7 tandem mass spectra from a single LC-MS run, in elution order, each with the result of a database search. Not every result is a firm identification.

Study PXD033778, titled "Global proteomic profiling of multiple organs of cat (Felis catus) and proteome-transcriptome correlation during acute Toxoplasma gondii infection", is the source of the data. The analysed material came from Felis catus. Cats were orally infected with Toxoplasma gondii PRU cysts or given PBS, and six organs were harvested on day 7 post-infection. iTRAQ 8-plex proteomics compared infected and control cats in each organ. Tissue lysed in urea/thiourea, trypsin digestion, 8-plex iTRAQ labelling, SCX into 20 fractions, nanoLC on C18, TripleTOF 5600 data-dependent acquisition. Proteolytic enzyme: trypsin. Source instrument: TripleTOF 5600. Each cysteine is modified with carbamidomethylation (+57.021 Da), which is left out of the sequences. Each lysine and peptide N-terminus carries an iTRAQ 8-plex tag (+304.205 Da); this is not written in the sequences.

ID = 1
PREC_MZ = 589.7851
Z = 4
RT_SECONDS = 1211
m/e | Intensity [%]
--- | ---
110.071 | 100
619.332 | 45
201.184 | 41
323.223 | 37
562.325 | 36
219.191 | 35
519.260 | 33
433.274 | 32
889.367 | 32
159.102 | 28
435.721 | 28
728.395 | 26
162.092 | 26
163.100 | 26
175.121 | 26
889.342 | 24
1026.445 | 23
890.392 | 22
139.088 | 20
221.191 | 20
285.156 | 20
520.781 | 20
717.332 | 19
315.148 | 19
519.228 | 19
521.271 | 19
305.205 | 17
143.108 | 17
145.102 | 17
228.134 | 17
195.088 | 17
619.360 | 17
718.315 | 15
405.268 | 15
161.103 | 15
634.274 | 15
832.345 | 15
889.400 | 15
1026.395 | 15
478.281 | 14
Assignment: QEGHNLGLLHGDM[Oxidation]DQSER 90%
PTMs: oxidation on M13
Cleavages seen: 8 of 17
From protein: RNA helicase (DDX42, A0ABI7X8T2)
Peak annotations: 175.121: y1, 519.260: y4, 634.274: y5, 433.274: b1, 562.325: b2, 619.332: b3, 435.721: b5(2+), 520.781: b7(2+), 832.345: y7-CH4SO, 889.367: y8-CH4SO, 889.400: y16-NH3(2+), 405.268: a1, 285.156: int(NLG), 110.071: imm H

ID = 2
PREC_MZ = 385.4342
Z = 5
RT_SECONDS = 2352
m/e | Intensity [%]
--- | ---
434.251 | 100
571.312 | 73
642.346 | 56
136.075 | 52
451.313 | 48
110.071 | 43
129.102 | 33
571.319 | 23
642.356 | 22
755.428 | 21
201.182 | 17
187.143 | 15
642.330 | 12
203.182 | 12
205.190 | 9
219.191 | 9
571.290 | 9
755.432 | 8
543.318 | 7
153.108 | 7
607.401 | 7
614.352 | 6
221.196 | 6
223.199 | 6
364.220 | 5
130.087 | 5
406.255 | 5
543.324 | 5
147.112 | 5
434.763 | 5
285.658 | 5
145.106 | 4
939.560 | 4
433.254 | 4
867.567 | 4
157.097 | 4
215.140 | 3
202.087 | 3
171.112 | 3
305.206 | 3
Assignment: EHALLAYTLGVK 99%
PTMs: only the fixed ones
Cleavages seen: 8 of 11
Peak annotations: 451.313: y1, 607.401: y3, 434.251: b1, 571.312: b2, 642.356: b3, 755.432: b4, 434.763: b5(2+), 939.560: b6, 406.255: a1, 543.318: a2, 614.352: a3, 129.102: int(GV-CO), 157.097: int(GV), 171.112: int(LG), 187.143: int(TL-CO), 215.140: int(TL), 110.071: imm H, 136.075: imm Y

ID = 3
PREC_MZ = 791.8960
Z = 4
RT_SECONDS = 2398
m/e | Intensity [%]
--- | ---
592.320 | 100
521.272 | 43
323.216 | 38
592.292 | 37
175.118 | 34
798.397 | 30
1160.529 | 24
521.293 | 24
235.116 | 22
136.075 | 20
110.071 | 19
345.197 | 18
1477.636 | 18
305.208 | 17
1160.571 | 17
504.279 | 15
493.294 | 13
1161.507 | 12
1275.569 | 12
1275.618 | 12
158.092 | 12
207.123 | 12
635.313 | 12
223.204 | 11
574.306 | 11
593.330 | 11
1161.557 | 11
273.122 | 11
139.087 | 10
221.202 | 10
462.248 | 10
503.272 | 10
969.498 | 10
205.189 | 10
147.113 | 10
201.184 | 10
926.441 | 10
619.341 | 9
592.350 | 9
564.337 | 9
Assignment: STVDGLQVTQLNVDHTTENEDELFR 60% / M[Oxidation]NCDVCGLSCISFNVLMVHKR 5%
The evidence is split between these peptides.
Peak annotations under the best match: 175.118: y1, 493.294: b2, 592.350: b3, 158.092: y1-NH3, 110.071: imm H

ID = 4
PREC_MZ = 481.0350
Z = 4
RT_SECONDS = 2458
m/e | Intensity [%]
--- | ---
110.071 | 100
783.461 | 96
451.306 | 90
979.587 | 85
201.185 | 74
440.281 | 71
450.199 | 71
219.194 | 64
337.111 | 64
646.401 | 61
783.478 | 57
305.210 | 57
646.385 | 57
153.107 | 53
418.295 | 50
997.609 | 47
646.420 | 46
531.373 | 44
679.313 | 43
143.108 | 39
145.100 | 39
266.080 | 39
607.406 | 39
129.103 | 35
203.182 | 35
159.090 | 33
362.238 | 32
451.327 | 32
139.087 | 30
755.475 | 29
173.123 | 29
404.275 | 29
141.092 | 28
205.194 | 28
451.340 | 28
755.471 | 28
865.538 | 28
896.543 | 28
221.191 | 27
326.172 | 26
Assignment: ILDHLTMIDNK 90%
PTMs: only the fixed ones
Cleavages seen: 7 of 10
From protein: TOG domain-containing protein (CKAP5, A0ABI7XVF3)
Peak annotations: 451.306: y1, 418.295: b1, 531.373: b2, 646.401: b3, 783.461: b4, 896.543: b5, 997.609: b6, 979.587: b6-H2O, 755.471: a4, 110.071: imm H, 305.210: whole tag

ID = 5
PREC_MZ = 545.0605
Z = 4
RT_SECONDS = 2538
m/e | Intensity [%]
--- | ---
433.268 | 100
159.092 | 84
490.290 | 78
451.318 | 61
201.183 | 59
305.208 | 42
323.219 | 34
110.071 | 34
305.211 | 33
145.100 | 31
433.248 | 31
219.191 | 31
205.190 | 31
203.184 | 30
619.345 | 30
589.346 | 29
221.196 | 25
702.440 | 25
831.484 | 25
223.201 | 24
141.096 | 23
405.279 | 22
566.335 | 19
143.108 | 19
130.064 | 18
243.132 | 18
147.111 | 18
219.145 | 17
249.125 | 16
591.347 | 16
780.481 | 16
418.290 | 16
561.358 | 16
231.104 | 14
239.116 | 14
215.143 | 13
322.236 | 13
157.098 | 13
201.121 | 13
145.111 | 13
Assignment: QWLLQTHWTLDK 90%
PTMs: only the fixed ones
Cleavages seen: 5 of 11
From protein: PH domain-containing protein (FERMT3, A0ABI8AMF2)
Peak annotations: 451.318: y1, 566.335: y2, 780.481: y4, 433.268: b1, 619.345: b2, 405.279: a1, 591.347: a2, 110.071: imm H, 159.092: imm W, 305.211: whole tag

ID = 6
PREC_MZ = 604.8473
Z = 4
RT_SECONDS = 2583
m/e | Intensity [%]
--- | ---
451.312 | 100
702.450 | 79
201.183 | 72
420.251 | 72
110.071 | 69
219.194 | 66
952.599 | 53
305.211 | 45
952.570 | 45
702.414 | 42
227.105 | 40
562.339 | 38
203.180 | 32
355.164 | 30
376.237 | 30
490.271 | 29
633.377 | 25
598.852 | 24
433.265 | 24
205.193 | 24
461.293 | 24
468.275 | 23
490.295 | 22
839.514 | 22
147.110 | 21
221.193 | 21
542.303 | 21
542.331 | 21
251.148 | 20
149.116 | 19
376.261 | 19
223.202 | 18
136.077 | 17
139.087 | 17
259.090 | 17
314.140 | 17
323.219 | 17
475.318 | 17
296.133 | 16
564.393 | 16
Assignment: ANIVHLMLSSPEQIQK 90%
PTMs: only the fixed ones
Cleavages seen: 6 of 15
From protein: Exportin-2 (CSE1L, A0ABI7ZRW1)
Peak annotations: 451.312: y1, 490.295: b2, 702.450: b4, 839.514: b5, 420.251: b5(2+), 952.599: b6, 598.852: b8(2+), 633.377: b9-H2O(2+), 355.164: int(PEQ), 110.071: imm H, 305.211: whole tag

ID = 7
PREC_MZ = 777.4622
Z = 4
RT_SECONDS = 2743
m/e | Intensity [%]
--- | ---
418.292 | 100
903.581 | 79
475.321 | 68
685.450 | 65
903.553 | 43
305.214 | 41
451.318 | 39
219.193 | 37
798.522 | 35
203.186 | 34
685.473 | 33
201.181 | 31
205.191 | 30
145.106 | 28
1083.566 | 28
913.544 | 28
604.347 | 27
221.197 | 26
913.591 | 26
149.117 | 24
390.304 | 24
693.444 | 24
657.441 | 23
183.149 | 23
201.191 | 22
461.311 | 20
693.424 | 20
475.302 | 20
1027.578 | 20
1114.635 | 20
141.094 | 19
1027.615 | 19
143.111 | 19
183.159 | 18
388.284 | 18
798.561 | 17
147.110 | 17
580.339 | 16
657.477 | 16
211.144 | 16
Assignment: IGPILDNSTLQSEVKPILEK 90%
PTMs: only the fixed ones
Cleavages seen: 8 of 19
From protein: Protein phosphatase 2 scaffold subunit Aalpha (PPP2R1A, A0ABI8AHM3)
Peak annotations: 451.318: y1, 693.444: y3, 903.581: y5, 418.292: b1, 475.321: b2, 685.450: b4, 1027.615: b7, 1114.635: b8, 390.304: a1, 305.214: whole tag